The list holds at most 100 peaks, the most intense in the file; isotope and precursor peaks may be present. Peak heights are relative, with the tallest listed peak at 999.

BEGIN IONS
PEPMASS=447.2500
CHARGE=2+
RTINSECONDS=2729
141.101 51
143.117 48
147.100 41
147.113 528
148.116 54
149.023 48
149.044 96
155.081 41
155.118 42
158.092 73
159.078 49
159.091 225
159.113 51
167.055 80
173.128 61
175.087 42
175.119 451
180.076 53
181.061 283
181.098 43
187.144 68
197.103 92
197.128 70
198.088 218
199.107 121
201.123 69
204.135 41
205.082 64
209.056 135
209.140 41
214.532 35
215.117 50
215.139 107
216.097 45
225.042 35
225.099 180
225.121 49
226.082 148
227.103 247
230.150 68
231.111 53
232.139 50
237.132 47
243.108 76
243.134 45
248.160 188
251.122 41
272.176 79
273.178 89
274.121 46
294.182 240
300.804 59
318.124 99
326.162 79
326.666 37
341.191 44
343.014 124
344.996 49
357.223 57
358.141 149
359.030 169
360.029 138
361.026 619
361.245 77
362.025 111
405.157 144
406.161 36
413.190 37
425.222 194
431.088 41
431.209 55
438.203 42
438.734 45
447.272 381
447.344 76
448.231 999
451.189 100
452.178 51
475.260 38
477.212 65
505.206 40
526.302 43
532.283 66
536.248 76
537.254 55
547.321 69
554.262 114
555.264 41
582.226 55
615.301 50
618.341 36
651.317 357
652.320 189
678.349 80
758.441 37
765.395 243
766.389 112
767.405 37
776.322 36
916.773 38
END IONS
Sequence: KSMWITK
Certainty: 95%
Chemical formula: C41H68N10O10S; Error: +1.6 ppm; Residues whose order the peaks leave open: S2-M3
Interpreted peaks: [(147.113, "y(1)"), (148.116, "y(1) isotope"), (159.091, "imm. W"), (199.107, "b(2)-NH3"), (230.150, "y(2)-H2O"), (248.160, "y(2)"), (361.245, "y(3)"), (438.734, "precursor-NH3++"), (547.321, "y(4)"), (765.395, "y(6)")]

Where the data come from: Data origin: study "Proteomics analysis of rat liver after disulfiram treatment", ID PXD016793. The biological material was derived from Rattus norvegicus. Experimental condition: strain: Sprague-Dawley; material: liver; treatment: disulfiram; dose: 100 mg/kg body weight; medium: standard diet; time: 12 weeks. Cleavage enzyme: trypsin. Precursors were fragmented using HCD; instrument: Q Exactive.